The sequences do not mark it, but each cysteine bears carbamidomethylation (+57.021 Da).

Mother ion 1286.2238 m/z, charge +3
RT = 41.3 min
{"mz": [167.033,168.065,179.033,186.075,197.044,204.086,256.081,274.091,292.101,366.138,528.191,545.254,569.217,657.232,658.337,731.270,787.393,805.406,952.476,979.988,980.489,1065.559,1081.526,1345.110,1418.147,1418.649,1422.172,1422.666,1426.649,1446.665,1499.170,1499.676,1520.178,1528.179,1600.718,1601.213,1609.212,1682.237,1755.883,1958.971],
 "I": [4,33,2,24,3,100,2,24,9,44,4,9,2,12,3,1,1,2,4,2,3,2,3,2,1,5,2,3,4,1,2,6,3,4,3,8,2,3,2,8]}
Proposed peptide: YLGN(HexNAc5Hex4Fuc1NeuAc1)ATAIFFLPDEGK (0.90)
PTMs: an N-glycan of composition HexNAc5Hex4Fuc1NeuAc1 on N4 | Molecular formula: C164H254N24O81 | Theoretical neutral mass: 3855.6494 Da | Mass error: +0.0 ppm
Assigned peaks: y5+ 545.254, y6+ 658.337, y7+ 805.406, y8+ 952.476, y9+ 1065.559, b8-NH3+ 787.393, b10-NH3+ 1081.526, HexNAc-2H2O 168.065, HexNAc-H2O 186.075, HexNAc 204.086, NeuAc-H2O 274.091, NeuAc 292.101, HexHexNAc 366.138, Hex2HexNAc 528.191, HexHexNAcNeuAc 657.232, Y1++ 979.988, Y0+ 1755.883, Y1+ 1958.971, Y1++ 13C 980.489

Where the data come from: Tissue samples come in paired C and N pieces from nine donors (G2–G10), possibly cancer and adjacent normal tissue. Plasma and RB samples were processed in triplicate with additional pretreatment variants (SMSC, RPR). Proteolysis was carried out with trypsin. Fragmentation type: HCD.